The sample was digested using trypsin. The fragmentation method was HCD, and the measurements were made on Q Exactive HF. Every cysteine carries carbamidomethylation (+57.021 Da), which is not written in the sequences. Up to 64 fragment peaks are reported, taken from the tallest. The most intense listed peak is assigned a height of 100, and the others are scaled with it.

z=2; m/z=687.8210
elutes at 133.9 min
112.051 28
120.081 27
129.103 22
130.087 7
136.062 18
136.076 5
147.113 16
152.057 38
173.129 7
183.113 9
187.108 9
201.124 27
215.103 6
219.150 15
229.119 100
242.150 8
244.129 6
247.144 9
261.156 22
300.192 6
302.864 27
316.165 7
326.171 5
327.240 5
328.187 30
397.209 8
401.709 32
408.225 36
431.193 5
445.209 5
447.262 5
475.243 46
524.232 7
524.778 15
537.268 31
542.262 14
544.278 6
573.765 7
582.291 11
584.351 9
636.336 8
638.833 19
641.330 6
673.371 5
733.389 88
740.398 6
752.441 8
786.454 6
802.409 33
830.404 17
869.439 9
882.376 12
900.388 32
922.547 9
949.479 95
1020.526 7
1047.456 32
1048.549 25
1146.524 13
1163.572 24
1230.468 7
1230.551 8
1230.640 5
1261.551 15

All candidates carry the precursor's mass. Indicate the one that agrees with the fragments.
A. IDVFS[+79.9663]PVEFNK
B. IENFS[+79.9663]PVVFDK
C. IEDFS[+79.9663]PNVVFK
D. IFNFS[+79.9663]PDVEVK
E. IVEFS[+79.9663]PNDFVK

A

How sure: high
Matched peaks: [(120.081, "imm. F"), (129.103, "y1-H2O"), (130.087, "y1-NH3"), (147.113, "y1"), (187.108, "internal DV-CO"), (201.124, "a2"), (215.103, "internal DV"), (219.150, "internal VF-CO"), (229.119, "b2"), (244.129, "y2-NH3"), (247.144, "internal VF"), (261.156, "y2"), (300.192, "a3"), (326.171, "internal PVE"), (328.187, "b3"), (401.709, "y7-H3PO4(2+)"), (408.225, "y3"), (475.243, "y8-H3PO4(2+)"), (524.232, "y8(2+)"), (524.778, "y9-H3PO4(2+)"), (537.268, "y4"), (544.278, "b5-H3PO4"), (573.765, "y9(2+)"), (582.291, "y10-H3PO4(2+)"), (636.336, "y5"), (638.833, "parent-H3PO4(2+)"), (641.330, "b6-H3PO4"), (733.389, "y6"), (740.398, "b7-H3PO4"), (802.409, "y7-H3PO4"), (869.439, "b8-H3PO4"), (882.376, "y7-H2O"), (900.388, "y7"), (949.479, "y8-H3PO4"), (1047.456, "y8"), (1048.549, "y9-H3PO4"), (1146.524, "y9"), (1163.572, "y10-H3PO4"), (1261.551, "y10")]